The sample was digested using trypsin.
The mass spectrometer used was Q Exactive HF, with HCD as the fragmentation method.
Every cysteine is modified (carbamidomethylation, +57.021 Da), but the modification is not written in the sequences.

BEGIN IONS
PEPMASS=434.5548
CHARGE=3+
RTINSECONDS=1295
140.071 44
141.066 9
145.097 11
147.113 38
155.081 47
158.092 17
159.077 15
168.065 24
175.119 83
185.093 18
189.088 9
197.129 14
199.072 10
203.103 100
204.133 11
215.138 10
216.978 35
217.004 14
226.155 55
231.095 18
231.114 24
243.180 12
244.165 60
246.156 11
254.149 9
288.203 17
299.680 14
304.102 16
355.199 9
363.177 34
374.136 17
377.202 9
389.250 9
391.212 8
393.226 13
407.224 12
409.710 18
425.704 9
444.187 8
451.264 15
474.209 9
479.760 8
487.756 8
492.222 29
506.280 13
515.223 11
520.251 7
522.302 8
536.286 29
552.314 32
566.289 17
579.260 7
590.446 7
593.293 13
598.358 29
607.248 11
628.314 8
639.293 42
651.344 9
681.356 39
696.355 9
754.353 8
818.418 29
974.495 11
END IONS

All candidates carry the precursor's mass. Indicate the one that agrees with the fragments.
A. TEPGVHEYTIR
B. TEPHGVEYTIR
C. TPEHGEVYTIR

(A)

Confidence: 99%
Peak identities: 175.119: y1; 288.203: y2; 389.250: y3; 552.314: y4; 681.356: y5; 818.418: y6; 409.710: y6 2+; 974.495: y8; 487.756: y8 2+; 536.286: y9 2+; 231.095: b2; 158.092: y1-NH3; 203.103: a2; 254.149: int(PGV); 520.251: int(PGVHE)